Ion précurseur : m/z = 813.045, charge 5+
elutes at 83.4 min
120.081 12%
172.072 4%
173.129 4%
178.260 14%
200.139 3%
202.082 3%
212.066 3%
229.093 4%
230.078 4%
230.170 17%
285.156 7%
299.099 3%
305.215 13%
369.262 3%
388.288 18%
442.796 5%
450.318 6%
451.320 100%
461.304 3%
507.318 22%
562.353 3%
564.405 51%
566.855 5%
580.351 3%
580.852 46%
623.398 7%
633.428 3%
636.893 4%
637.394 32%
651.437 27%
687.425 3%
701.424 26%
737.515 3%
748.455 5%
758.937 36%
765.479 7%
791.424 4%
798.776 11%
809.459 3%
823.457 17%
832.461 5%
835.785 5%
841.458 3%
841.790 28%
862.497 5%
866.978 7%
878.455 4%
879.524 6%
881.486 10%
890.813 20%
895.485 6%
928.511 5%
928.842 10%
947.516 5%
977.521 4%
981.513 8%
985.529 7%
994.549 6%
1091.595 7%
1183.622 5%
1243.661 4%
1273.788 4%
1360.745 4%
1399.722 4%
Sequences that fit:
#1 (+304.21)-K(+304.21)FEFIQDESGGDK(+304.21)EFLGNLDNNSLK(+304.21)	0.99
Elemental formula: C157[13C]28H290N36[15N]8O56
Matched intensity: 79%
Bonds covered: 23 of 24
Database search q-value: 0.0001
From protein: Lactadherin (Mfge8, P21956)
Position in protein: 246-270
Organism: Mus musculus
Order not fixed by the main ion series: G11-D12
Fragment assignments:
451.320 → y1 +K(+304.21)
564.405 → y2 +L
651.437 → y3 +S
765.479 → y4 +N
879.524 → y5 +N
994.549 → y6 +D
737.515 → b1 +(+304.21)-K(+304.21)
369.262 → b1++
442.796 → b2++ +F
507.318 → b3++ +E
580.852 → b4++ +F
1273.788 → b5 +I
637.394 → b5++
701.424 → b6++ +Q
758.937 → b7++ +D
823.457 → b8++ +E
866.978 → b9++ +S
895.485 → b10++ +G
981.513 → b12++ +GD
798.776 → b13+++ +K(+304.21)
841.790 → b14+++ +E
890.813 → b15+++ +F
928.511 → b16+++ +L
947.516 → b17+++ +G
985.529 → b18+++ +N
633.428 → y3-H2O
748.455 → y4-NH3
862.497 → y5-NH3
977.521 → y6-NH3
172.072 → int GN
202.082 → int NS
229.093 → int NN
230.078 → int DN
285.156 → int LGN
562.353 → int K(+304.21)E
120.081 → imm. F
305.215 → tag ion
928.842 → b16+++ iso1

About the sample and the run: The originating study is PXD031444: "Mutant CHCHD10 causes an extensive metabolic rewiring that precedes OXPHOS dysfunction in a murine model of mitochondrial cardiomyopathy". The sample comes from Mus musculus. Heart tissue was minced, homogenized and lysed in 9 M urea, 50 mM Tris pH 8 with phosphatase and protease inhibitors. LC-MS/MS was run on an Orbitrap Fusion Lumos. Sample conditions: material: heart. The protein sample was treated with trypsin for digestion. Fragment spectra were generated by HCD and measured on Orbitrap Fusion Lumos.